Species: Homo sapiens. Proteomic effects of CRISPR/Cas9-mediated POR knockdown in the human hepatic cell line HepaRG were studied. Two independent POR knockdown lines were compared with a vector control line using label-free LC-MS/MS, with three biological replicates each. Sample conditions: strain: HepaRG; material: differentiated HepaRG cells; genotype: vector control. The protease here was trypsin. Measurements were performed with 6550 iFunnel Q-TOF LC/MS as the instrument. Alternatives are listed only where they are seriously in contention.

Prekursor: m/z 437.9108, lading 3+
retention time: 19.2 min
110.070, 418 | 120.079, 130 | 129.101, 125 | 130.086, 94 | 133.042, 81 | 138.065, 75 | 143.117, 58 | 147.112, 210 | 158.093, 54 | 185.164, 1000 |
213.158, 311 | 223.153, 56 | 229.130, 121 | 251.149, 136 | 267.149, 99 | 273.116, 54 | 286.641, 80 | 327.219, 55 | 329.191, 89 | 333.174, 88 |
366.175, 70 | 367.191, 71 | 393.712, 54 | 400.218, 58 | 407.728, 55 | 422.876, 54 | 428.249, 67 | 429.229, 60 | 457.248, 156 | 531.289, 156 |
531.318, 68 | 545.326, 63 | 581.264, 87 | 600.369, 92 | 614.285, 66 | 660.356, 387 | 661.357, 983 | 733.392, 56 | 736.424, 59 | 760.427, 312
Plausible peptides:
#1 LHFTIKDPANR (90%)
PTMs: none
Precursor error: +0.8 ppm
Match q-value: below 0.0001
Protein: Lysosomal alpha-glucosidase (GAA, P10253)
Annotated peaks: 457.248 -> y4; 229.130 -> y4++; 286.641 -> y5++; 531.289 -> y9++; 400.218 -> y10+++; 251.149 -> b2; 158.093 -> y1-NH3; 223.153 -> a2; 110.070 -> H immonium; 120.079 -> F immonium